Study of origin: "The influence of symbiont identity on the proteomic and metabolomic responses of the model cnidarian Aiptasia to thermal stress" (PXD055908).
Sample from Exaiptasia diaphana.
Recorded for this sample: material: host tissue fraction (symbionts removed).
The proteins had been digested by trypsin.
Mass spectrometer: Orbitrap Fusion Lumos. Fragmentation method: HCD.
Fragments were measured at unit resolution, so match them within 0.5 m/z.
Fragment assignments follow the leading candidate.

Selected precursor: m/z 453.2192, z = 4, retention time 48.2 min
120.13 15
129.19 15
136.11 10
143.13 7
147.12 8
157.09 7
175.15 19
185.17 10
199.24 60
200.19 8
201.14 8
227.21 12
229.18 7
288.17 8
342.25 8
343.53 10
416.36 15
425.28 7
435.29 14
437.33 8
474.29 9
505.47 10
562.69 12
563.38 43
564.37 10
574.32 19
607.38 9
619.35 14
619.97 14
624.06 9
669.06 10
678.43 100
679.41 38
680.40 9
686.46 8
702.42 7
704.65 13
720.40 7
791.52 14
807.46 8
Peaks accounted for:
m/z 120.13: imm(F)
m/z 157.09: y1-H2O+
m/z 175.15: y1+
m/z 425.28: y6++
m/z 437.33: y3+
m/z 474.29: b5+
m/z 505.47: y7++
m/z 562.69: y8++
m/z 574.32: y4+
m/z 669.06: y10++
m/z 678.43: b12-H2O++
m/z 686.46: b7+
m/z 702.42: y5+
m/z 704.65: y11++
Proposed sequence: VSSEAVIDC[+57.0215]FKHFDR
How sure: 99%
Lower-ranked matches: n/a
Theoretical neutral mass: 1808.8516 Da; Precursor mass error: -2.1 ppm; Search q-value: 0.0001; Protein: EF-hand domain-containing protein (A0A913XLK2); Residues: 85-99; Observed mass: 1808.848 Da